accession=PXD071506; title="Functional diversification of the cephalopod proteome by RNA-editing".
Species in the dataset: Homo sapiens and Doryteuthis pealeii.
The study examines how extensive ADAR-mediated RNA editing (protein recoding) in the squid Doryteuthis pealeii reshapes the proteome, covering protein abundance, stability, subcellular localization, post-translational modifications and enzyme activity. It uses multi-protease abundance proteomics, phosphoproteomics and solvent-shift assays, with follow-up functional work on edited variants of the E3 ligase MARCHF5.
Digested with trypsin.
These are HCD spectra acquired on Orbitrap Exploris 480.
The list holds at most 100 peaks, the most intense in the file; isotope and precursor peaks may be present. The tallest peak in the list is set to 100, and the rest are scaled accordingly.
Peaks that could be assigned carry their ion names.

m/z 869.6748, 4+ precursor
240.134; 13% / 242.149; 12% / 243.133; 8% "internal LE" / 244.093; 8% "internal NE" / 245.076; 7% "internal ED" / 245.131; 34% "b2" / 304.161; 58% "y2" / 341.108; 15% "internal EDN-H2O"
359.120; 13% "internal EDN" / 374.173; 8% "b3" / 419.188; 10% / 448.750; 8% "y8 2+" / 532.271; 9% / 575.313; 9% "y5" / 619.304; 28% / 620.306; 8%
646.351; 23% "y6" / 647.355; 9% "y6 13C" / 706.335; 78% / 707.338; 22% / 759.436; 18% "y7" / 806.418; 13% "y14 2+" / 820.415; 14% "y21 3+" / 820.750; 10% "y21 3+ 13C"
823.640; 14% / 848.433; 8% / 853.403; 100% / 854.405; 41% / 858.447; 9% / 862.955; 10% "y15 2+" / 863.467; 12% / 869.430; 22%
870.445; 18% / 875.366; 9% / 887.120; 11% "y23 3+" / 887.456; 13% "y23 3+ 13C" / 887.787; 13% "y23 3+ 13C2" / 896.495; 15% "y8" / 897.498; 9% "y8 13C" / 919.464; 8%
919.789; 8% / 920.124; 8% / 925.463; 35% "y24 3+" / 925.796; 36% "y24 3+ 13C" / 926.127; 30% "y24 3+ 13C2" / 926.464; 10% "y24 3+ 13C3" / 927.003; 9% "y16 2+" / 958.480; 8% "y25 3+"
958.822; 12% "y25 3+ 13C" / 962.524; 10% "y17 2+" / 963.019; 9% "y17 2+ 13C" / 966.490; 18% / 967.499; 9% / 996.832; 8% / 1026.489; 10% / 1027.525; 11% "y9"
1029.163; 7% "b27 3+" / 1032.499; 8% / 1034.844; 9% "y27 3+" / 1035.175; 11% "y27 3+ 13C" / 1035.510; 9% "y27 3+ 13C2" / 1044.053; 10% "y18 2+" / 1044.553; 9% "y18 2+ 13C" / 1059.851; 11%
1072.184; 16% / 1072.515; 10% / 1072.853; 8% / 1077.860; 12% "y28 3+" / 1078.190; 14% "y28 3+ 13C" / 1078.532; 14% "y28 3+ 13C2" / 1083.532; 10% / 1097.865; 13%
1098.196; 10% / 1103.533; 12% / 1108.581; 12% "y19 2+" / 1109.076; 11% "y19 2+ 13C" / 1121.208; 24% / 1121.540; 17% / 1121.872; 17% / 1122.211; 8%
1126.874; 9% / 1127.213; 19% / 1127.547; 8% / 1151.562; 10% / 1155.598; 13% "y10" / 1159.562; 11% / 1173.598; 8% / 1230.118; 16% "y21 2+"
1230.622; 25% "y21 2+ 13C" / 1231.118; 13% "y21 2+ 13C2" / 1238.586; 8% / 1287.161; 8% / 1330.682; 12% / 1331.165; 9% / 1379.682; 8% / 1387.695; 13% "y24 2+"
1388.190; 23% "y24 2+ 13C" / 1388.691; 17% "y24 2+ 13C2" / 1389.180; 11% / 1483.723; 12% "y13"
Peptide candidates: {"MLEDNVDSLNEEYAKLKAQEQMHLAALSER": "99%"}
Mods: none
Chemical formula: C147H239N41O52S2
Theoretical neutral mass: 3474.6759 Da
Precursor error: -1.7 ppm
Matched intensity: 49%
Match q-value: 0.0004
Observed mass: 3474.670 Da